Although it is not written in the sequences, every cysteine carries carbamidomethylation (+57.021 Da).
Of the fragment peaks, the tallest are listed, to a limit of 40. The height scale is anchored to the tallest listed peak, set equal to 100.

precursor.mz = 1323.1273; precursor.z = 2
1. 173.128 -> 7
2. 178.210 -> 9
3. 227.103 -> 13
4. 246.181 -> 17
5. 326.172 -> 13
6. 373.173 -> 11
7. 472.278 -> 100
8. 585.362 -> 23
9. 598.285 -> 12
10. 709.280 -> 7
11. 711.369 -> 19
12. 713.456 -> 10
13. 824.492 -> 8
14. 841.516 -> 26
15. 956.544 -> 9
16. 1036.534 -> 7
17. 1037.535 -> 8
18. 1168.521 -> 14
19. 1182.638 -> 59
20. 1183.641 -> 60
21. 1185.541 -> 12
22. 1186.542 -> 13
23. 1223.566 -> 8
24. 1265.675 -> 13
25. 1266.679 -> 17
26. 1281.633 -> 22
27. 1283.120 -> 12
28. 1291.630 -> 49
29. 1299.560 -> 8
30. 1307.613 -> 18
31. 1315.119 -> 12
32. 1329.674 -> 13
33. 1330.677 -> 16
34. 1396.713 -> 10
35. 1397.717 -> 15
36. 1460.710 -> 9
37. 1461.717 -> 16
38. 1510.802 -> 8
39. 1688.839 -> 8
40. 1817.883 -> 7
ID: no peptide assigned

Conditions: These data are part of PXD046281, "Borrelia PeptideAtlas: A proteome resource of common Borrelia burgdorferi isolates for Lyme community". Taxonomy: Borreliella burgdorferi. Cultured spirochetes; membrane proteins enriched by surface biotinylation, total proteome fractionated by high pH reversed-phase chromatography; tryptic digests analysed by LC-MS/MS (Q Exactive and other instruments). The sample: run type: fraction series; strain: B31-5A4; extract: total proteome, high pH reversed-phase fractionation; fraction: fraction 11.